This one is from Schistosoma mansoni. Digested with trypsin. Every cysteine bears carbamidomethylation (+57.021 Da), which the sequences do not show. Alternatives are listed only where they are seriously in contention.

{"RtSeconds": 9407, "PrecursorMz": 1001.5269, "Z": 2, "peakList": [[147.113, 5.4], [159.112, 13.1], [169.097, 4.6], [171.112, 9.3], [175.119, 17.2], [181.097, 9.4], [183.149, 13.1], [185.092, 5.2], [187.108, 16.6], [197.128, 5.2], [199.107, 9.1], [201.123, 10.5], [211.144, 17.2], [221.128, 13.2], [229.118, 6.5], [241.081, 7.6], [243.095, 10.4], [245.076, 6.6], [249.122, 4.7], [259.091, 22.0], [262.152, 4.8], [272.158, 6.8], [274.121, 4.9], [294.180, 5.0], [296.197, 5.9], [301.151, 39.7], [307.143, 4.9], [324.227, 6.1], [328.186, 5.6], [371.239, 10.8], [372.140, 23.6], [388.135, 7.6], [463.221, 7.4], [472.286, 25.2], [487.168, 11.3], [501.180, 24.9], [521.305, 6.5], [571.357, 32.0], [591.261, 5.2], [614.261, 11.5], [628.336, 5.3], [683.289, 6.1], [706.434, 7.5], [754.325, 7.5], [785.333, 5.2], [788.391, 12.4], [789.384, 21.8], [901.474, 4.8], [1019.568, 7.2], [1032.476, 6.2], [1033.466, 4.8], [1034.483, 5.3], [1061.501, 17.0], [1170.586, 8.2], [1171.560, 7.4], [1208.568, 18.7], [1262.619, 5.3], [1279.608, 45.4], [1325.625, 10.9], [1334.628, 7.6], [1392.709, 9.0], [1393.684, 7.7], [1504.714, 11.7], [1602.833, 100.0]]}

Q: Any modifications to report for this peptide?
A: No modifications to list.

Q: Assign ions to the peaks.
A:
* 175.119 = y1 +R
* 262.152 = y2 +S
* 472.286 = y4 +PL
* 571.357 = y5 +V
* 901.474 = y8 +NTD
* 1061.501 = y9 +C
* 1208.568 = y10 +F
* 1279.608 = y11 +A
* 1602.833 = y14 +PLI
* 187.108 = b2 +SV
* 301.151 = b3 +N
* 169.097 = b2-H2O
* 159.112 = a2
* 183.149 = int. PL-CO
* 197.128 = int. VP
* 201.123 = int. LS
* 211.144 = int. PL
* 324.227 = int. PLI

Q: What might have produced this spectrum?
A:
#1 SVNVPLIAFCNTDVPLSR (99%)

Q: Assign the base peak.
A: The m/z 1602.833 peak is y14, meaning the last 14 residues (PLIAFCNTDVPLSR), charge 1+.

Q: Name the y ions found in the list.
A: y1, y2, y4, y5, y8, y9, y10, y11 and y14.

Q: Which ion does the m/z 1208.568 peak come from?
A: Identity of m/z 1208.568: y10 - the last 10 residues (FCNTDVPLSR), charge 1+.

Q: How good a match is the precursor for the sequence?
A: Computed m/z 1001.5249, giving +1.9 ppm error.